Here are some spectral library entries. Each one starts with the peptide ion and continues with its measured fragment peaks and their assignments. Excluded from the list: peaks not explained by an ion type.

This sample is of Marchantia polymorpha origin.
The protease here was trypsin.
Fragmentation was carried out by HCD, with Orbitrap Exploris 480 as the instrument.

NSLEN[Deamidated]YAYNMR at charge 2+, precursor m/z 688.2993
136.075	846	immonium Y
174.087	301	a2
175.119	266	y1
184.071	128	b2-18
202.082	409	b2
251.102	620	int N[Deamidated]Y-28
279.097	380	int N[Deamidated]Y
297.155	255	b3-18
315.166	331	b3
583.265	221	y4
654.301	482	y5
817.365	855	y6
932.391	999	y7
1043.424	189	y8-18
1061.434	845	y8
1174.518	220	y9
Confidence in the match: 99%